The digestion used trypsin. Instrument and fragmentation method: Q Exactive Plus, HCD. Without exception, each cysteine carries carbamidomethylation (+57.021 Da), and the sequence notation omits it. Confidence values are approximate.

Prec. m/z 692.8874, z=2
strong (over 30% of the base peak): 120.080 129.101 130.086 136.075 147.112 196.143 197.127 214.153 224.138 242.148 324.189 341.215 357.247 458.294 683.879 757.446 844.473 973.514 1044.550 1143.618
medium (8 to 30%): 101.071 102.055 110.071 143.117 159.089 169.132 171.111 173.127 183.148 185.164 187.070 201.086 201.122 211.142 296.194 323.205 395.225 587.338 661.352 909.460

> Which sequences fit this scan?
QLVAESGIQ(+0.98)TPIK (0.99)

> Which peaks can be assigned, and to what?
mz,ion
147.11,y1
357.25,y3
458.29,y4
587.34,y5
757.45,y7
844.47,y8
973.51,y9
1044.55,y10
1143.62,y11
242.15,b2
341.22,b3
129.10,y1-H2O
130.09,y1-NH3
224.14,b2-H2O
323.21,b3-H2O
324.19,b3-NH3
395.23,b4-NH3
909.46,b9-H2O
101.07,a1
214.15,a2
683.88,precursor-H2O(2+)
143.12,int(VA-CO)
171.11,int(VA)
183.15,int(PI-CO)
201.09,int(AE)
211.14,int(PI)
102.06,imm E

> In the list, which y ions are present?
y1, y3, y4, y5, y7, y8, y9, y10 and y11.

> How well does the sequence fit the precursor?
m/z calculated: 692.8877. Resulting error: -0.5 ppm.

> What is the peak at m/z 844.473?
m/z 844.473 is labelled y8, which refers to the last 8 residues (SGIQTPIK), charge 1+.

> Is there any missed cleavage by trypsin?
The peptide contains none.